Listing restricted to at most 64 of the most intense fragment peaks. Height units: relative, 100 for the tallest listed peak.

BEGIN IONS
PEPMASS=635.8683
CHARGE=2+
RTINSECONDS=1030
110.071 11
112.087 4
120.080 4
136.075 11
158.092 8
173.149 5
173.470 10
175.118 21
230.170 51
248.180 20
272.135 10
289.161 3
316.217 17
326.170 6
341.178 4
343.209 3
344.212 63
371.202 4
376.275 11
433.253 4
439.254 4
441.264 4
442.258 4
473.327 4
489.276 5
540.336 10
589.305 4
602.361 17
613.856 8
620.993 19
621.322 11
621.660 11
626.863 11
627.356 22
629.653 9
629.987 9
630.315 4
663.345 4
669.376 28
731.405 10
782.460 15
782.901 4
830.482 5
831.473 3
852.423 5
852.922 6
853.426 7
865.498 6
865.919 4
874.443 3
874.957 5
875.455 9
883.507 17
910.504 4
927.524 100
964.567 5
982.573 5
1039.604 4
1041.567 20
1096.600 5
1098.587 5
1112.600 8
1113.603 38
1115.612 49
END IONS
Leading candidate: (+229.16)-NPVEITVGGR
Confidence: 99%
Formula: C52[13C]4H96N15[15N]O17; Precursor error: -1.8 ppm; Matched intensity: 57%; Bond coverage: 9 of 9; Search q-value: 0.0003; Protein match: RNA helicase (CTHT_0009560, G0S0C8); Residues: 782-791; Protein's organism: Chaetomium thermophilum; Observed mass: 1269.722 Da; Residues the ladder does not order: none
Peak annotations:
175.118 y1
289.161 y3
489.276 y5
602.361 y6
731.405 y7
927.524 y9
344.212 b1
441.264 b2
540.336 b3
669.376 b4
782.460 b5
883.507 b6
982.573 b7
1039.604 b8
158.092 y1-NH3
272.135 y3-NH3
371.202 y4-NH3
910.504 y9-NH3
865.498 b6-H2O
964.567 b7-H2O
316.217 a1
626.863 parent-H2O++
627.356 parent-NH3++
326.170 PVE internal
439.254 PVEI internal
112.087 imm. R-NH3
230.170 cleaved tag

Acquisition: Sample source (organism): Thermochaetoides thermophila. Sample details: strain: CGMCC 3.17990; material: mycelium; medium: CCM medium; time: 3 days growth; temperature: 30, 50 and 55 °C mixed in one TMT set; fraction: 8. enzyme=trypsin. The instrument in this experiment was Q Exactive Plus; ions were fragmented by HCD.